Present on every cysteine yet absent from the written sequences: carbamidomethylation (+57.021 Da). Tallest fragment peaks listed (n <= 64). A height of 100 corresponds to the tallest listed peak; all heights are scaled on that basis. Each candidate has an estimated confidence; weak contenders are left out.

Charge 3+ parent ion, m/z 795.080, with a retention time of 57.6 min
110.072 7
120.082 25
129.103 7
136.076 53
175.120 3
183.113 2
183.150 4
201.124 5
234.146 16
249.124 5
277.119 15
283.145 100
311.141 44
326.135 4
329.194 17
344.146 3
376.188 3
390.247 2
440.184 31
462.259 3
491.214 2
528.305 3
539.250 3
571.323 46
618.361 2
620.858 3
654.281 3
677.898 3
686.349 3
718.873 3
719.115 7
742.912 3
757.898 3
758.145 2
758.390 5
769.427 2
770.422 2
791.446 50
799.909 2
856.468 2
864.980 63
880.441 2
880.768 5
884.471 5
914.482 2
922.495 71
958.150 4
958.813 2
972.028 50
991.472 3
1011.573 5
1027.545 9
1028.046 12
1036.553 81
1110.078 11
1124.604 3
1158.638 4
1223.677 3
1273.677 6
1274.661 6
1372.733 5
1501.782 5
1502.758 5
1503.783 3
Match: YFEVDFPMIVTRKLHSIKC, 90%
Chemical formula: C110H171N27O28S2
Explained intensity: 34%
Bond coverage: 5 of 18
Order not fixed by the main ion series: Y1-F2, F6-M8, I9-C19
Annotation: 283.15: a2, 136.08: immonium Y, 311.14: b2, 440.18: b3, 120.08: immonium F, 1028.05: y17-H2O^2+, 110.07: immonium H, 326.14: int EVD-H2O, 344.15: int EVD, 539.25: b4, 654.28: b5, 376.19: int FEV, 677.90: y11^2+, 914.48: y15-NH3^2+, 491.21: int FEVD

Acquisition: The sample derives from Homo sapiens. MS2 fragmentation method: HCD.